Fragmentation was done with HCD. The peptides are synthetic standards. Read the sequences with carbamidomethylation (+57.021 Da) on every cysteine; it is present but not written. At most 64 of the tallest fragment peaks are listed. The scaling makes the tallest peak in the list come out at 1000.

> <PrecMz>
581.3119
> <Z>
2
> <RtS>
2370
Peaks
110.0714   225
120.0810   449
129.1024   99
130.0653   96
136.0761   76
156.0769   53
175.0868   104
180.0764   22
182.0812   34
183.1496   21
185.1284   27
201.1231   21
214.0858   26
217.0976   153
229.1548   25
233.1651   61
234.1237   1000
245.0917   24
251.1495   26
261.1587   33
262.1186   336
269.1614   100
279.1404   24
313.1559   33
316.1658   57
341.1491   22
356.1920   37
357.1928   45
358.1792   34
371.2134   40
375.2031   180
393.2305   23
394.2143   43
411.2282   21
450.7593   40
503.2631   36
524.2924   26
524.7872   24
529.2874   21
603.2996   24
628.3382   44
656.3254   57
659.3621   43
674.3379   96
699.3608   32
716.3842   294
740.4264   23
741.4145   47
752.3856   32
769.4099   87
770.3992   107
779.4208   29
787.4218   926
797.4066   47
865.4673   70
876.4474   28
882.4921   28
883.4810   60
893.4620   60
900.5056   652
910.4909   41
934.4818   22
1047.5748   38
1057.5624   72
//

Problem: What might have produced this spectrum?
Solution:
#1 NFLAGRFSHL, very high, 99%

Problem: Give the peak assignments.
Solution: 269.1614 = y2 +HL; 356.1920 = y3 +S; 716.3842 = y6 +GRF; 787.4218 = y7 +A; 394.2143 = y7 2+; 900.5056 = y8 +L; 450.7593 = y8 2+; 1047.5748 = y9 +F; 524.2924 = y9 2+; 262.1186 = b2 +NF; 375.2031 = b3 +L; 503.2631 = b5 +AG; 659.3621 = b6 +R; 893.4620 = b8 +FS; 251.1495 = y2-H2O; 699.3608 = y6-NH3; 769.4099 = y7-H2O; 770.3992 = y7-NH3; 882.4921 = y8-H2O; 883.4810 = y8-NH3; 245.0917 = b2-NH3; 357.1928 = b3-H2O; 358.1792 = b3-NH3; 234.1237 = a2; 865.4673 = a8; 185.1284 = internal LA; 233.1651 = internal FL-CO; 261.1587 = internal FL; 110.0714 = H immonium; 120.0810 = F immonium